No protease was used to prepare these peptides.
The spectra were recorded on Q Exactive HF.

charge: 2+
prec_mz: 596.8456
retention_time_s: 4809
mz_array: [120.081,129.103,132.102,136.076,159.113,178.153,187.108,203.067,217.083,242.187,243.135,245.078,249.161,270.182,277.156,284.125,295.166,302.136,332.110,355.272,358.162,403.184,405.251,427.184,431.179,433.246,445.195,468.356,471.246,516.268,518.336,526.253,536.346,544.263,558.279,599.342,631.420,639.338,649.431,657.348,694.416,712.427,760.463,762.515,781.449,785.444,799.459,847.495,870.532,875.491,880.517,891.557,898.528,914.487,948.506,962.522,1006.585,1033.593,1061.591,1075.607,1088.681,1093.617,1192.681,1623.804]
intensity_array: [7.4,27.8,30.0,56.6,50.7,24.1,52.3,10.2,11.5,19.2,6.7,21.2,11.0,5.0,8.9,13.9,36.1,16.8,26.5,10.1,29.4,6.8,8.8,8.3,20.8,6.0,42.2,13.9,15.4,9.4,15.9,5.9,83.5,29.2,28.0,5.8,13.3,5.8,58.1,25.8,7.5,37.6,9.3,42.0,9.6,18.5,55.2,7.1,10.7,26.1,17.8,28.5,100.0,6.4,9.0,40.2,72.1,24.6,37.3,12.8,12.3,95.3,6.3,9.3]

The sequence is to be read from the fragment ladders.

The neutral mass calculated from the precursor m/z 596.8456 and charge 2+ is 1191.677 Da.

y-ion ladder, read starting at the C-terminus, from H2O plus a proton (19.018):
y1 132.102: +113.084 = L/I
y2 295.166: +163.064 = Y
y4 536.346: +241.180 = a gap consistent with K + L/I
y5 649.431: +113.085 = L/I
y6 762.515: +113.084 = L/I
y7 891.557: +129.042 = E
y8 1006.585: +115.028 = D
y9 1093.617: +87.032 = S
MH+ minus the last y ion: 99.07 = V

b fragments, read from the N-terminus, starting with one proton (1.007):
b2 187.108: +186.101 = a gap consistent with S + V
b3 302.136: +115.028 = D
b4 431.179: +129.043 = E
b5 544.263: +113.084 = L/I
b6 657.348: +113.085 = L/I
b7 785.444: +128.096 = K
b8 898.528: +113.084 = L/I
b9 1061.591: +163.063 = Y
Last b ion to MH+ minus water: 113.08 = L/I

Spectrum assigned to VSDELIKLYL (calc. 1191.675 Da). The mass differences alone cannot distinguish L from I.

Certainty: confident
Annotated peaks:
132.102  y1
295.166  y2
536.346  y4
649.431  y5
762.515  y6
891.557  y7
1006.585  y8
1093.617  y9
187.108  b2
302.136  b3
431.179  b4
544.263  b5
657.348  b6
785.444  b7
898.528  b8
1061.591  b9
277.156  y2-H2O
518.336  y4-H2O
1075.607  y9-H2O
284.125  b3-H2O
526.253  b5-H2O
639.338  b6-H2O
880.517  b8-H2O
159.113  a2
403.184  a4
516.268  a5
870.532  a8
1033.593  a9
1192.681  precursor
203.067  internal SD
217.083  internal DE-CO
242.187  internal IK
243.135  internal EL
245.078  internal DE
332.110  internal SDE
355.272  internal LIK
358.162  internal DEL
405.251  internal KLY
445.195  internal SDEL
468.356  internal LIKL
471.246  internal DELI
136.076  imm(Y)